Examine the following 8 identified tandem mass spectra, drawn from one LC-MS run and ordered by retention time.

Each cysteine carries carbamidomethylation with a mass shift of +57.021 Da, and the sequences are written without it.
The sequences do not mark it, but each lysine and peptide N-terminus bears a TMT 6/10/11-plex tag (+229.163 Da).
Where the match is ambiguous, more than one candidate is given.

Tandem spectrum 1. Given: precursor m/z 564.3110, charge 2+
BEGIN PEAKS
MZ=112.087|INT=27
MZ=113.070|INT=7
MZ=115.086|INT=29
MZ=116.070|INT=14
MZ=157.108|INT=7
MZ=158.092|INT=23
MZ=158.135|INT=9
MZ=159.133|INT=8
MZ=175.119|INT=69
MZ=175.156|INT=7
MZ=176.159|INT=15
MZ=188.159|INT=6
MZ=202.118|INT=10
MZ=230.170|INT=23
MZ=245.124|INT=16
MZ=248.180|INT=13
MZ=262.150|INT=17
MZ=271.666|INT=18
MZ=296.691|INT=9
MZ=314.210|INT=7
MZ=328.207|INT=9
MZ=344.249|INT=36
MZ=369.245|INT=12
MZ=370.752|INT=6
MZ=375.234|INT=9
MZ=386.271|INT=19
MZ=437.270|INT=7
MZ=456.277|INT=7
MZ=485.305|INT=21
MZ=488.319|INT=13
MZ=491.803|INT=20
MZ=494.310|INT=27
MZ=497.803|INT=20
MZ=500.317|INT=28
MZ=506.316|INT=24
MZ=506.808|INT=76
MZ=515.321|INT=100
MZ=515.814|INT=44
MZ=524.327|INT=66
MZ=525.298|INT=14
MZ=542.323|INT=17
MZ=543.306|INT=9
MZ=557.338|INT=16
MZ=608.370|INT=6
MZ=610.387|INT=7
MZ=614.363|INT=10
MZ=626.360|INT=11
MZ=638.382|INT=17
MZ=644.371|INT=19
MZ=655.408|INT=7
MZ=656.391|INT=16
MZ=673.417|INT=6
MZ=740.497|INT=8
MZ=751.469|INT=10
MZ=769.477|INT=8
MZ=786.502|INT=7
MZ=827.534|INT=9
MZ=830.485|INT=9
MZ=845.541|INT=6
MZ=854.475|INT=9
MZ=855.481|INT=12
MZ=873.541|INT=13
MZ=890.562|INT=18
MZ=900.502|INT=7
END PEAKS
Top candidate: RSS[Phospho]LLSR
Probability correct: 0.95
Protein: Bcl-2-like protein 11 (BCL2L11, O43521)
Species: Homo sapiens
Peak identities: 515.32 prec-H3PO4++; 175.12 y1; 112.09 imm. R-NH3; 230.17 whole tag; 158.09 y1-NH3; 644.37 y6-H3PO4; 386.27 b1; 542.32 b3-H3PO4; 262.15 y2; 245.12 y2-NH3; 557.34 y5-H3PO4; 488.32 y4; 328.21 b4-H3PO4++; 375.23 y3; 157.11 y1-H2O; 655.41 b4-H3PO4; 456.28 b2-NH3

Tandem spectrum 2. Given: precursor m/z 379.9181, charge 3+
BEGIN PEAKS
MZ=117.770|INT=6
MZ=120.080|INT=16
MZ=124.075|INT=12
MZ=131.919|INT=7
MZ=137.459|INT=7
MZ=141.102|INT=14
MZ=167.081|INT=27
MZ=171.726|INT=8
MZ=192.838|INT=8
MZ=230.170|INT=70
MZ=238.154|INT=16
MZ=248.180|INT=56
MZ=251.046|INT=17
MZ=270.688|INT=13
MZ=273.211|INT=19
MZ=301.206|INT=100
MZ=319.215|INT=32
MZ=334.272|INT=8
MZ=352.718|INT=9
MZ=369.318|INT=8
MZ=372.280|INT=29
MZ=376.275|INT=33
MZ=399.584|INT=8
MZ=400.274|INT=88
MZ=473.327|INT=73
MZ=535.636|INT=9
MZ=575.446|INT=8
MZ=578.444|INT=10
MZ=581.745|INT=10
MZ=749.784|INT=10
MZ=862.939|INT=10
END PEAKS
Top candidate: APVAPPK
Probability correct: 0.85
Protein: Isoform 12 of Titin (TTN, Q8WZ42-12)
Species: Homo sapiens
Peak identities: 301.21 b1; 473.33 y2; 230.17 whole tag; 376.28 y1; 273.21 a1

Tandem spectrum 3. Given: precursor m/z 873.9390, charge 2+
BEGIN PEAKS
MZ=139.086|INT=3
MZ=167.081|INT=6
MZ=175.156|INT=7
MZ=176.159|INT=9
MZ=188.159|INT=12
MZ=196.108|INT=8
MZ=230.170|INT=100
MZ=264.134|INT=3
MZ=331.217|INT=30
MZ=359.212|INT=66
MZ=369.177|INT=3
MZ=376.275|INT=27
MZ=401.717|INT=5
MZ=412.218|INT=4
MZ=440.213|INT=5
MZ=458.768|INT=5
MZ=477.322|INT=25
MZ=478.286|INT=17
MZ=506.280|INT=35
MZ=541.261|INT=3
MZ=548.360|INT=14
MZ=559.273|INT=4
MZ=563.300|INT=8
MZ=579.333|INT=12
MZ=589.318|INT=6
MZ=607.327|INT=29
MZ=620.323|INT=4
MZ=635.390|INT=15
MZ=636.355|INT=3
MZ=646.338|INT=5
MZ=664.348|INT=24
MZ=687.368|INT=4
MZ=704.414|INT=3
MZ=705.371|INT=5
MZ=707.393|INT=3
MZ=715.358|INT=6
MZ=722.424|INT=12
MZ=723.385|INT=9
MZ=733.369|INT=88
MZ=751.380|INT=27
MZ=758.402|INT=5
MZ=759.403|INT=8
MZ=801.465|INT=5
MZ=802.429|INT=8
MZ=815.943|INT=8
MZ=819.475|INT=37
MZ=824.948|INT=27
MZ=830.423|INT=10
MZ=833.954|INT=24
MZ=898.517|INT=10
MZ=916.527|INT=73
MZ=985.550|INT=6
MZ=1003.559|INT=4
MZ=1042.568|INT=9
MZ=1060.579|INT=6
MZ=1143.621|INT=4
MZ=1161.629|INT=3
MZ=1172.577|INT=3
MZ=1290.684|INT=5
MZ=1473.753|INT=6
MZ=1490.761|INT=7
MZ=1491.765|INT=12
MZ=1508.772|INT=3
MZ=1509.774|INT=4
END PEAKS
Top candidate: EFTGS[Phospho]PPSSATK
Probability correct: 0.99
Protein: TBC1 domain family member 5 (TBC1D5, Q92609)
Species: Homo sapiens
Peak identities: 230.17 whole tag; 733.37 b5-H3PO4; 916.53 y7; 359.21 b1; 819.48 y6; 506.28 b2; 331.22 a1; 607.33 b3; 824.95 prec-H3PO4++; 376.28 y1; 477.32 y2; 664.35 b4; 478.29 a2; 635.39 y4; 548.36 y3; 579.33 a3; 722.42 y5; 898.52 y7-H2O; 830.42 b6-H3PO4; 1042.57 y9-H3PO4; 985.55 y8-H3PO4; 589.32 b3-H2O; 646.34 b4-H2O; 1290.68 y11-H3PO4; 458.77 y7++; 801.47 y6-H2O; 440.21 internal PPSSA; 1143.62 y10-H3PO4; 704.41 y5-H2O; 369.18 internal PPSS; 541.26 internal PPSSAT; 636.36 a4; 1172.58 b10-H3PO4

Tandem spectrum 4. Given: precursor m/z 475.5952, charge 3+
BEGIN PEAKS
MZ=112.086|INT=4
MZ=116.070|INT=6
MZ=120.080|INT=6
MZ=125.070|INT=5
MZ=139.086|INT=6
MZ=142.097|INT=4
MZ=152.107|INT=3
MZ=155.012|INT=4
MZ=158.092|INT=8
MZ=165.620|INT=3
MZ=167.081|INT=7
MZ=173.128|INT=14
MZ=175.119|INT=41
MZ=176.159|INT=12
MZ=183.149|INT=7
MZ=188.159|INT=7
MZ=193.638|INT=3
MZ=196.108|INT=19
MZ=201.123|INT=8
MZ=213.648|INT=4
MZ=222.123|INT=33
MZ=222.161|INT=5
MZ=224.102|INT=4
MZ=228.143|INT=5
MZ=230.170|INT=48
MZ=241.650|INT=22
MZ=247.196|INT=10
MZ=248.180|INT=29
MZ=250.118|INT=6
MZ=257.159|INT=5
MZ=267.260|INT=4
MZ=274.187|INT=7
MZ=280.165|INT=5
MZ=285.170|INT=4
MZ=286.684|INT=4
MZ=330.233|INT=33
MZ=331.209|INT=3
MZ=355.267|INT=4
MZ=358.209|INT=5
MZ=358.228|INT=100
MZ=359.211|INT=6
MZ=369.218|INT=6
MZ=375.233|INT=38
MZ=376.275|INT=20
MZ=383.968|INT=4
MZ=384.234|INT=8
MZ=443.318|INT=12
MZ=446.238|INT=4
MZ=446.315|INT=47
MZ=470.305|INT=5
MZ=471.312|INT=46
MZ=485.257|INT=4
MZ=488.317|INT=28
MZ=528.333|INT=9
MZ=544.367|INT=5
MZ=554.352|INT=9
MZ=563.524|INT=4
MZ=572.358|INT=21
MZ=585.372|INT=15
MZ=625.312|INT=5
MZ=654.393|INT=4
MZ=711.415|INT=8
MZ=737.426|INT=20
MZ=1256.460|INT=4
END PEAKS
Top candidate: QITTS[Phospho]PITVR
Probability correct: 0.90
Other possibilities: QITT[Phospho]SPITVR (0.05)
Protein: Serine/threonine-protein kinase LATS1 (LATS1, O95835)
Species: Homo sapiens
Peak identities (best match): 358.23 b1; 230.17 whole tag; 471.31 b2; 175.12 y1; 375.23 y3; 330.23 a1; 488.32 y4; 572.36 b3; 585.37 y5; 173.13 internal TV-CO; 443.32 a2; 554.35 b3-H2O; 158.09 y1-NH3; 201.12 internal TV; 274.19 y2; 358.21 y3-NH3; 544.37 a3; 470.31 y4-H2O; 257.16 y2-NH3; 654.39 y6-H3PO4; 112.09 imm. R-NH3

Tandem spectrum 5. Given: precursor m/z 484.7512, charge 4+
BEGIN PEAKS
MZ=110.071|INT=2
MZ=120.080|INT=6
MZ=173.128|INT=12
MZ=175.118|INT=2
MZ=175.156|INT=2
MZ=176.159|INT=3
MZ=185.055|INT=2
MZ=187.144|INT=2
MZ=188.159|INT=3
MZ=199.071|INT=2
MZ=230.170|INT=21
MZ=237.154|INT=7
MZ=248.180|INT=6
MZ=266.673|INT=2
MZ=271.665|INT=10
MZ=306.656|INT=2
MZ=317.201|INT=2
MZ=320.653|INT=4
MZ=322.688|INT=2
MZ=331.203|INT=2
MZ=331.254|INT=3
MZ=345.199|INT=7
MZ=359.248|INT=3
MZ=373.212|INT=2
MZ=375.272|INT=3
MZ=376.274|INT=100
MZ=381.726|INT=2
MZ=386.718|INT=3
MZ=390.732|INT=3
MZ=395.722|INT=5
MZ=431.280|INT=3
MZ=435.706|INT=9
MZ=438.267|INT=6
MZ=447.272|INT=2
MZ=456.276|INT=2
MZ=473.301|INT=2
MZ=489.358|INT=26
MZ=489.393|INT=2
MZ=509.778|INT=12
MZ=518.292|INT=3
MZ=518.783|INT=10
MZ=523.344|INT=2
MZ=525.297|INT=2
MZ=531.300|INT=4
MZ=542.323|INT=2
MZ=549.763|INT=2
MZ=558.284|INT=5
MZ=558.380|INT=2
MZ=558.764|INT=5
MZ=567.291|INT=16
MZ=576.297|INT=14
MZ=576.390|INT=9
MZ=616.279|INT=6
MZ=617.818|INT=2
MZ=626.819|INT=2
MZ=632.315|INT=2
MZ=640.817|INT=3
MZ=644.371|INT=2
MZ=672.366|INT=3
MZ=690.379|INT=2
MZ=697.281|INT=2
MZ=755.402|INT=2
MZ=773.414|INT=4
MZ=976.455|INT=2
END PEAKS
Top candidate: SRS[Phospho]FTLDDESLK
Probability correct: 0.99
Protein: Proline and serine-rich protein 2 (PROSER2, Q86WR7)
Species: Homo sapiens
Peak identities: 376.27 y1; 489.36 y2; 230.17 whole tag; 567.29 b8-H3PO4++; 509.78 b7-H3PO4++; 271.67 b3-H3PO4++; 576.39 y3; 435.71 b5-H2O++; 237.15 b2++; 345.20 b4-H3PO4++; 120.08 imm. F; 616.28 b8++; 395.72 b5-H3PO4++; 558.76 b7++; 320.65 b3++; 359.25 y1-NH3; 549.76 b7-H2O++; 473.30 b2; 558.38 y3-H2O; 317.20 b1; 456.28 b2-NH3; 542.32 b3-H3PO4

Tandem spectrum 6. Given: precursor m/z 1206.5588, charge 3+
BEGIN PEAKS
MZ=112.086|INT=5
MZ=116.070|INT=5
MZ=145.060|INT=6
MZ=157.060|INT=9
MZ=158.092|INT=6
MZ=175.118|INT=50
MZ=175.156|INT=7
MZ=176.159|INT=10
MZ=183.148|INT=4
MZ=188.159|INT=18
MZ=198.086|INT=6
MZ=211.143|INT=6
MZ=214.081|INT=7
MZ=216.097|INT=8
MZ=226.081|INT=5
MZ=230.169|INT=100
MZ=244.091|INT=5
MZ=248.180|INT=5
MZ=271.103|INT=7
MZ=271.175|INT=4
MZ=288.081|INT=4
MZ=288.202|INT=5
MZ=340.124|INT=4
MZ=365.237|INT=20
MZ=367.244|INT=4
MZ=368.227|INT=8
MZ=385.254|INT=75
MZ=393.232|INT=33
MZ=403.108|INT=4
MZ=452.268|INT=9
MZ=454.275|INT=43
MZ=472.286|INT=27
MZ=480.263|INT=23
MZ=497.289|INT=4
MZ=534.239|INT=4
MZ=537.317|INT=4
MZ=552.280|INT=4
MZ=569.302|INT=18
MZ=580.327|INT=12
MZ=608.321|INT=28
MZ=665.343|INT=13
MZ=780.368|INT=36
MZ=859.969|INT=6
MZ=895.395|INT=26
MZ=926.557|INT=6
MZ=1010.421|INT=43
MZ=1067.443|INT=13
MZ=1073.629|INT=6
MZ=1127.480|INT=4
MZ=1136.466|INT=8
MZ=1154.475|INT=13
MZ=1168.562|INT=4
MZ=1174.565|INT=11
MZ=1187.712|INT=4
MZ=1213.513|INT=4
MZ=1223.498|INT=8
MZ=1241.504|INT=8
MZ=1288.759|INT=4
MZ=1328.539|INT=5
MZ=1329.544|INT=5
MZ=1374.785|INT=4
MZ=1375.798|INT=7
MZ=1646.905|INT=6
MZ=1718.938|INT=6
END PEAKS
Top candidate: YSQGDDDGSSSSGGSSVAGSQSTLFKDS[Phospho]PLR
Probability correct: 0.99
Protein: SUN domain-containing protein 2 (SUN2, Q9UH99)
Species: Homo sapiens
Peak identities: 230.17 whole tag; 385.25 y3; 175.12 y1; 454.28 y4-H3PO4; 1010.42 b7; 780.37 b5; 393.23 b1; 608.32 b3; 895.40 b6; 480.26 b2; 365.24 a1; 569.30 y5-H3PO4; 1154.48 b9; 1067.44 b8; 665.34 b4; 580.33 a3; 452.27 a2; 216.10 internal SQ; 368.23 y3-NH3; 1136.47 b9-H2O; 1223.50 b10-H2O; 1241.50 b10; 1375.80 y10-H3PO4 M+1; 926.56 y6-H3PO4; 1073.63 y7-H3PO4; 145.06 internal GS; 158.09 y1-NH3; 211.14 internal PL; 198.09 internal SQ-H2O; 1646.91 y13-H3PO4; 112.09 imm. R-NH3; 288.20 y2; 1329.54 b11 M+1; 1328.54 b11; 367.24 y3-H2O; 1213.51 a10; 183.15 internal PL-CO; 1374.79 y10-H3PO4; 288.08 internal GDD; 534.24 y4-H2O; 271.18 y2-NH3; 537.32 y7-H3PO4++; 403.11 internal GDDD

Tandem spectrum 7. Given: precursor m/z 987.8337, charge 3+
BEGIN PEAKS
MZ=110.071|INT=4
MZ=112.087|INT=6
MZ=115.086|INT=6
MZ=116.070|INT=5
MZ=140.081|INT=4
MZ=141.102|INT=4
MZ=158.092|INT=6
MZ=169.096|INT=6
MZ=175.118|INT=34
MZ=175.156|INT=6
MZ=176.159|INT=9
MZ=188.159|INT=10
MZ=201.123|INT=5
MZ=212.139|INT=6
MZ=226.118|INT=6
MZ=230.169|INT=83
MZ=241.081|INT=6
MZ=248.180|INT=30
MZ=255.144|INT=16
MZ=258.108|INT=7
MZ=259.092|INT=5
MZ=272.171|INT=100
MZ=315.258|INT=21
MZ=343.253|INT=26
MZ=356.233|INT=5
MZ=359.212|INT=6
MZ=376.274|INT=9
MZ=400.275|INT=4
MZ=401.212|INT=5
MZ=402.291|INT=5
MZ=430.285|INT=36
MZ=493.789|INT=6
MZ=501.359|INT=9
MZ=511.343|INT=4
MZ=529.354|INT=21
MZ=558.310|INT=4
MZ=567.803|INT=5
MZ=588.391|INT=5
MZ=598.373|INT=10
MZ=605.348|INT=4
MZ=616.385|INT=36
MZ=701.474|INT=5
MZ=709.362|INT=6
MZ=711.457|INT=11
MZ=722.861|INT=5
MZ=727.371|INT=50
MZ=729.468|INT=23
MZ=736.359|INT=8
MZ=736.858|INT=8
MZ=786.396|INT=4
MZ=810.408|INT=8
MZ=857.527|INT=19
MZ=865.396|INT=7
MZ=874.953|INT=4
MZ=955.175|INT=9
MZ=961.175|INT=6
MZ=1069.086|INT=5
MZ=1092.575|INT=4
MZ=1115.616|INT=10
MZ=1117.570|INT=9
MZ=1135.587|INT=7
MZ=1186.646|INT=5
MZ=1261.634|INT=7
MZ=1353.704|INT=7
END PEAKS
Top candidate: ISVSLQEEASGGSLAAPART[Phospho]PTQEPR
Probability correct: 0.95
Protein: Patatin-like phospholipase domain-containing protein 6 (PNPLA6, Q8IY17)
Species: Homo sapiens
Peak identities: 272.17 y2; 230.17 whole tag; 727.37 y6; 616.39 b4; 430.29 b2; 175.12 y1; 343.25 b1; 729.47 b5; 315.26 a1; 529.35 b3; 857.53 b6; 255.14 y2-NH3; 711.46 b5-H2O; 598.37 b4-H2O; 1115.62 b8; 955.18 prec-H3PO4+++; 501.36 a3; 810.41 y7-H3PO4; 258.11 internal QE; 112.09 imm. R-NH3; 169.10 internal AP; 158.09 y1-NH3; 241.08 internal EE-H2O; 709.36 y6-H2O; 259.09 internal EE; 402.29 a2; 1186.65 b9; 201.12 internal SL; 588.39 a4; 567.80 y10-H3PO4++; 701.47 a5; 401.21 y3; 141.10 internal AP-CO; 511.34 b3-H2O; 874.95 y18-H3PO4++

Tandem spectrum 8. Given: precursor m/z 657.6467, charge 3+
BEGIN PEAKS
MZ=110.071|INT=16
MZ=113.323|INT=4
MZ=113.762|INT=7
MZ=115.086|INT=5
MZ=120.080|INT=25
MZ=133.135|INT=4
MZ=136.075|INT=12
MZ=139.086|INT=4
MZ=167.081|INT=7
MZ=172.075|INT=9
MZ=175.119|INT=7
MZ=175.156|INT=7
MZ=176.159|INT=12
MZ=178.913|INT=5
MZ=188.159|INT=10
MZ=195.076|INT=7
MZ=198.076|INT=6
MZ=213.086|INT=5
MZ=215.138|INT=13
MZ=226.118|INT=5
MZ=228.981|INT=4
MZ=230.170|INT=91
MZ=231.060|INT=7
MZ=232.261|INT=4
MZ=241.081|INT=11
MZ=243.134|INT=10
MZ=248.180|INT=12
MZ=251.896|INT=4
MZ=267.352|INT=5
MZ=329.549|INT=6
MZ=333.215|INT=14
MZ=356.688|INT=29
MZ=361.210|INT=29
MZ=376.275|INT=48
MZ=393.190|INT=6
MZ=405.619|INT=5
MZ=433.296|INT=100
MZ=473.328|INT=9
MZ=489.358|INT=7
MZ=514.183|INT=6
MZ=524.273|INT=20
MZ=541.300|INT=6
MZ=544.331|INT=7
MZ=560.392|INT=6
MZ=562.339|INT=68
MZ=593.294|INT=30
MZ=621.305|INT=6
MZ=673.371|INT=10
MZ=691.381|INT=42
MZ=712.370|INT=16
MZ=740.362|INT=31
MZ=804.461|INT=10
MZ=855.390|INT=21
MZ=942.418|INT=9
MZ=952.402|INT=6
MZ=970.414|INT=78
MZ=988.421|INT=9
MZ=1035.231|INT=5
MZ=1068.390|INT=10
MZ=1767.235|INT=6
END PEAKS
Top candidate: MYS[Phospho]FDDVLEEGK
Probability correct: 0.99
Protein: LIM domain only protein 7 (LMO7, Q8WWI1)
Species: Homo sapiens
Peak identities: 433.30 y2; 230.17 whole tag; 970.41 b6-H3PO4; 562.34 y3; 376.28 y1; 691.38 y4; 740.36 b4-H3PO4; 593.29 b3-H3PO4; 361.21 b1; 120.08 imm. F; 855.39 b5-H3PO4; 524.27 b2; 333.22 a1; 215.14 internal LE-CO; 136.08 imm. Y; 1068.39 b6; 804.46 y5; 673.37 y4-H2O; 243.13 internal LE; 231.06 internal DD; 544.33 y3-H2O

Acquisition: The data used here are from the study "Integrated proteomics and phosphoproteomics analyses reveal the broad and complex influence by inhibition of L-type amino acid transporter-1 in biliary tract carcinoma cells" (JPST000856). The analysed material came from Homo sapiens. Conditions of this sample: strain: KKU-213; material: biliary tract cancer cells; extract: IMAC phosphopeptide enrichment. For digestion, trypsin was used. Mass spectrometer used: Q Exactive.